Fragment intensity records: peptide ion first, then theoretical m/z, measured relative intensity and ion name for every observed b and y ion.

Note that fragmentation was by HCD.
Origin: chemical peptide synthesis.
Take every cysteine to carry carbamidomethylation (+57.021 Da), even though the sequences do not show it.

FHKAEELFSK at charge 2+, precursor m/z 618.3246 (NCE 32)
1089.536;2 b9
1088.573;1 y9
1002.504;6 b8
951.515;65 y8
855.436;10 b7
823.420;43 y7
752.383;7 y6
742.352;4 b6
623.340;6 y5
613.309;3 b5
544.790;47 y9++
501.756;1 b8++
494.297;8 y4
484.267;5 b4
476.261;5 y8++
428.222;2 b7++
413.230;6 b3
412.213;1 y7++
381.213;11 y3
285.135;100 b2
234.145;25 y2
147.113;11 y1

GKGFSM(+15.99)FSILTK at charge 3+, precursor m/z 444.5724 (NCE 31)
771.349;9 b7
708.429;75 y6
624.281;30 b6
561.361;98 y5
477.246;20 b5
474.329;60 y4
429.694;6 b8++
390.214;9 b4
361.245;84 y3
312.644;10 b6++
248.160;100 y2
186.124;31 b2
147.113;82 y1

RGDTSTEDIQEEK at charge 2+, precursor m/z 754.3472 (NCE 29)
1361.582;27 b12
1351.586;2 y12
1232.539;36 b11
1179.538;8 y10
1103.496;36 b10
1078.490;2 y9
975.438;43 b9
890.410;1 y7
862.354;100 b8
761.368;6 y6
747.327;14 b7
646.341;25 y5
618.284;4 b6
616.773;6 b11++
590.272;1 y10++
552.252;4 b10++
533.257;11 y4
517.237;4 b5
488.223;7 b9++
431.680;9 b8++
430.204;2 b4
405.198;13 y3
374.167;1 b7++
329.157;16 b3
276.155;28 y2
214.130;1 b2
147.113;19 y1

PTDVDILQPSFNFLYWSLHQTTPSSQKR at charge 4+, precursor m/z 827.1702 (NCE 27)
1213.610;75 b11
1212.608;55 y20++
1169.602;11 y10
1120.566;19 y18++
1047.032;28 y17++
1032.543;18 y9
990.010;16 y16++
916.476;33 y15++
904.485;10 y8
882.457;51 b8
859.934;36 y14++
851.428;12 y21+++
808.741;100 y20+++
778.402;28 y13++
754.398;44 b7
702.389;22 y6
698.357;6 y17+++
685.363;8 y12++
641.314;91 b6
585.305;10 y10++
528.230;37 b5
413.203;15 b4
314.135;9 b3
199.108;7 b2
175.119;14 y1